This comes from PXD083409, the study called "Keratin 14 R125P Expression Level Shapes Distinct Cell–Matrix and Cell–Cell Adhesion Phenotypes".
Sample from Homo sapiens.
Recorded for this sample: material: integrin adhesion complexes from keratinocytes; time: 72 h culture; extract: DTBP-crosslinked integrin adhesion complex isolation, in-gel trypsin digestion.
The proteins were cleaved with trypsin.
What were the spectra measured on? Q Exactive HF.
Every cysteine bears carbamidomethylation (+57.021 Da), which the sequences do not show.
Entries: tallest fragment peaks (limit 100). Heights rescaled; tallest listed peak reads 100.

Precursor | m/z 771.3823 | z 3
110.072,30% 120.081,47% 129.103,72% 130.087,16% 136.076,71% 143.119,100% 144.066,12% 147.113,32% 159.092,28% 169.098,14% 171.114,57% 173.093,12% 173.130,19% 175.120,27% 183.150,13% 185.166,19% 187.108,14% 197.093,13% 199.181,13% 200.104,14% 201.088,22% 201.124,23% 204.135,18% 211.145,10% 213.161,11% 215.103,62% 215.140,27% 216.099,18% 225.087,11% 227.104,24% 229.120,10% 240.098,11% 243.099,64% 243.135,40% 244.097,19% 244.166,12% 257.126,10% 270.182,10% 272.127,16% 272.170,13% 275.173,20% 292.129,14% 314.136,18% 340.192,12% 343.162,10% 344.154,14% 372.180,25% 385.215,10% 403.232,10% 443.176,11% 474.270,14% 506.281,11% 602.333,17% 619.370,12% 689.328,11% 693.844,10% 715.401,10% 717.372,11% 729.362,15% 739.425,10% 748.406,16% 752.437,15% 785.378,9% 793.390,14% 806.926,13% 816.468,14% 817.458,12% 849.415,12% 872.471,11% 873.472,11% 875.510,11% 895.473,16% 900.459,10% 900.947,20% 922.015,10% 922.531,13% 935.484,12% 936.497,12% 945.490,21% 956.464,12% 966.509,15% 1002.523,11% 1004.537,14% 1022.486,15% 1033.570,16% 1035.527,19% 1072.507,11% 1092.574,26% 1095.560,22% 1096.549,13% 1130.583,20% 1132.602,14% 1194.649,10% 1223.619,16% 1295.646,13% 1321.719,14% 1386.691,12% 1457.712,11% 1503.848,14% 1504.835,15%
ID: [+42.0106]-AEAEAWYQTKFETLQAQAGK
Chance of being right: 85%
Other candidates: -
PTMs: acetylation on the N-terminus
Formula: C104H154N26O34
Mass error: +5.6 ppm
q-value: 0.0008
Measured neutral mass: 2311.125 Da
Assigned peaks: Imm-F 120.081 | y1-H2O 129.103 | y1-NH3 130.087 | Imm-Y 136.076 | y1 147.113 | Imm-W 159.092 | y2-NH3 187.108 | y2 204.135 | a2 215.103 | b2-H2O 225.087 | b2 243.099 | QAG internal 257.126 | AEA internal 272.127 | y3 275.173 | b3 314.136 | y4 403.232 | b4 443.176 | y5 474.270 | y6 602.333 | y14(2+) 806.926 | y8 816.468 | y16(2+) 935.484 | y18(2+) 1035.527 | y10 1092.574 | y12 1321.719